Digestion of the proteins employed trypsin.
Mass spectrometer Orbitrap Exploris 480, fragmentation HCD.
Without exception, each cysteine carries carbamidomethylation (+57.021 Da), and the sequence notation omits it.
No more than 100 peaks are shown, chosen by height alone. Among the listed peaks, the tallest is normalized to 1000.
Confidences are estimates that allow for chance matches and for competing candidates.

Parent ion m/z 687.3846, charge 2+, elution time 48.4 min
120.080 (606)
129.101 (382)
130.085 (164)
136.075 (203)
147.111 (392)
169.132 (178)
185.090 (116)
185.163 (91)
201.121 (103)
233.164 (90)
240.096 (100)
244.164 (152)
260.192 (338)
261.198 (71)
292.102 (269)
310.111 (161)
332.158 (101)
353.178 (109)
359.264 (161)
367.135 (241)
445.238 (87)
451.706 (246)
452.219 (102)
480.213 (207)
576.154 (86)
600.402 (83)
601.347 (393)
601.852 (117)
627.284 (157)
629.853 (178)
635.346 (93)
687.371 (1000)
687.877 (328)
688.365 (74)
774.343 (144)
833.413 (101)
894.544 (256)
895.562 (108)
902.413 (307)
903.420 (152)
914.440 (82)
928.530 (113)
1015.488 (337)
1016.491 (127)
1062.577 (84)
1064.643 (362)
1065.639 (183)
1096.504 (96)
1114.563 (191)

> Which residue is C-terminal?
That is lysine (K).

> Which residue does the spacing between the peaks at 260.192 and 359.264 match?
Between the peaks lies a gap of 99.072, matching valine (V), for which the residue mass is 99.068.

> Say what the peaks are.
y(1)+ = 147.11, y(2)+ = 260.19, y(3)+ = 359.26, y(5)+ = 600.40, y(7)+ = 894.54, y(9)+ = 1064.64, y(10)++ = 601.35, b(3)+ = 310.11, b(4)+ = 367.14, b(5)+ = 480.21, b(6)+ = 627.28, b(7)+ = 774.34, b(8)+ = 902.41, b(8)++ = 451.71, b(9)+ = 1015.49, b(10)+ = 1114.56, y(1)-H2O+ = 129.10, y(1)-NH3+ = 130.09, b(3)-H2O+ = 292.10, a(5)+ = 452.22, parent++ = 687.37, imm F = 120.08, y(2)+ M+1 = 261.20, y(10)++ M+1 = 601.85, parent++ M+1 = 687.88, b(8)+ M+1 = 903.42, b(9)+ M+1 = 1016.49, y(9)+ M+1 = 1065.64

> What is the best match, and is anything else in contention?
1. GDHGLFFQIVLK (0.99)

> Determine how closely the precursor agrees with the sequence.
With a calculated m/z of 687.3824, the error comes to +3.1 ppm.

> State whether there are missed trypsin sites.
Missed cleavages: none.

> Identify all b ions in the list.
b3, b4, b5, b6, b7, b8, b9 and b10.

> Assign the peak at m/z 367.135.
The peak at m/z 367.135 is the ion b(4)+, which here means the first 4 residues (GDHG), charge 1+.